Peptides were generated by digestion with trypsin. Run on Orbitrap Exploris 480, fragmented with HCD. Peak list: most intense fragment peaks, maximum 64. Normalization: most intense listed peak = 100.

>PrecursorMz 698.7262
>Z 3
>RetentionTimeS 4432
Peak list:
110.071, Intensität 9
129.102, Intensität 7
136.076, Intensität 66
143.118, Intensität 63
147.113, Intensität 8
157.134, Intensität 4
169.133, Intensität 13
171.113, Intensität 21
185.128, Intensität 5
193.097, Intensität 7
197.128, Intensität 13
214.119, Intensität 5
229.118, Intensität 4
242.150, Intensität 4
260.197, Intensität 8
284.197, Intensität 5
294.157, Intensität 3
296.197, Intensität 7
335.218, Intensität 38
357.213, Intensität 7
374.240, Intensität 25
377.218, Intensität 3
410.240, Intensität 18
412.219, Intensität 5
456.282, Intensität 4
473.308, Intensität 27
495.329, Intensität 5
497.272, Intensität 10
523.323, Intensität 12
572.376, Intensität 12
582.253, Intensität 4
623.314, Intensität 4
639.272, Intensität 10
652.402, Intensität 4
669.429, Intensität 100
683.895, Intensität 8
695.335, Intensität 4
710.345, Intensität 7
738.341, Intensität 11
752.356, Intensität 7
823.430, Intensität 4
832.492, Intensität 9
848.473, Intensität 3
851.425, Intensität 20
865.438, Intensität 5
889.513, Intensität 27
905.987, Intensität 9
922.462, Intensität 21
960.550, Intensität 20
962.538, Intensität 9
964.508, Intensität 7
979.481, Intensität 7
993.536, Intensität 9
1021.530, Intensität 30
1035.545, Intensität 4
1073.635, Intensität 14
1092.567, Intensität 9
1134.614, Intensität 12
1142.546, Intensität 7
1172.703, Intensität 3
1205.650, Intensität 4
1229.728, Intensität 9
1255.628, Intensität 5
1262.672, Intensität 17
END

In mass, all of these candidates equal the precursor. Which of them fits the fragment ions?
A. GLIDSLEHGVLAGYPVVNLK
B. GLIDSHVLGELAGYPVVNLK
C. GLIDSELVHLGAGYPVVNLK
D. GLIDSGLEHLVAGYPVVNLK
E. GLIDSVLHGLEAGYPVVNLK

A: GLIDSLEHGVLAGYPVVNLK. Matched b and y fragment ions: 25 for A, 21 for B, 20 for C, 21 for D and 18 for E.

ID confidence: 99%
Interpreted peaks: 669.429 y6, 136.076 Imm-Y, 143.118 a2, 335.218 y6++, 1021.530 b10, 473.308 y4, 889.513 y8, 374.240 y3, 922.462 b9, 171.113 b2, 960.550 y9, 410.240 int(PVVN), 1262.672 b13, 1073.635 y10, 197.128 int(PV), 169.133 int(PV-CO), 1134.614 b11, 572.376 y5, 523.323 int(PVVNL), 905.987 y17++, 1229.728 y12, 832.492 y7, 110.071 Imm-H, 993.536 a10, 962.538 y18++, 260.197 y2, 147.113 y1, 683.895 y13++, 296.197 int(PVV), 129.102 y1-H2O, 357.213 y3-NH3, 185.128 int(LA), 284.197 b3, 865.438 b8, 214.119 int(VN), 229.118 int(ID), 1205.650 b12, 242.150 int(LAG), 157.134 int(LA-CO), 652.402 y6-NH3, 456.282 y4-NH3, 1172.703 y11, 848.473 y16++, 294.157 int(HGV)